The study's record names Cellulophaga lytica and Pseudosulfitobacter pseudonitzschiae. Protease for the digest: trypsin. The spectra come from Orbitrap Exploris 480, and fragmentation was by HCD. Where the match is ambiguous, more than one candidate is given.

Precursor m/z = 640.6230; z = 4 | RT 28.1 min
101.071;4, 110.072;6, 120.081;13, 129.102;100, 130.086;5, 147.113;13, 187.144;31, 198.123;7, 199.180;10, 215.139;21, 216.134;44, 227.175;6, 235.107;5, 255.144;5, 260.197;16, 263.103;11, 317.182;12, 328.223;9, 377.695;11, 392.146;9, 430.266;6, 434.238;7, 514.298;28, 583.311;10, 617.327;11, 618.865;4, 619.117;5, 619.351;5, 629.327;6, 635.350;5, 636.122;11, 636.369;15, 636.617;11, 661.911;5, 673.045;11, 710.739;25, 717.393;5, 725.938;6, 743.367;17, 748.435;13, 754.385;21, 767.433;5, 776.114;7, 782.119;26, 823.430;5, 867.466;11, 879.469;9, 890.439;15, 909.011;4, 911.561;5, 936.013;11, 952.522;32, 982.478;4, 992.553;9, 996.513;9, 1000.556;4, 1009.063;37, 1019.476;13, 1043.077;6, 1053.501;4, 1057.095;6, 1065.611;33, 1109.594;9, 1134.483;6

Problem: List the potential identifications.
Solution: SKTIIISNRLPVQLEIHNNEIK
Chance of being right: 99%

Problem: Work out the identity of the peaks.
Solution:
mz,ion
101.071,immonium Q
110.072,immonium H
129.102,y1-H2O
130.086,y1-NH3
147.113,y1
187.144,TI-CO internal
198.123,b2-H2O
199.180,II-CO internal
215.139,TI internal
216.134,b2
227.175,II internal
260.197,y2
317.182,b3
328.223,TII internal
377.695,y6++
430.266,b4
434.238,y7++
617.327,y5
618.865,y21++++
619.117,y21++++ isotope
635.350,y16+++
636.122,prec-H2O++++
636.369,prec-NH3++++
636.617,prec-NH3++++ isotope
661.911,b12++
673.045,y17+++
710.739,y18+++
717.393,y12++
725.938,b13++
748.435,y19+++
754.385,y6
767.433,b20+++
782.119,y20+++
867.466,y7
909.011,y15++
952.522,y16++
996.513,y8
1000.556,y17-NH3++
1009.063,y17++
1057.095,y18-NH3++
1065.611,y18++
1109.594,y9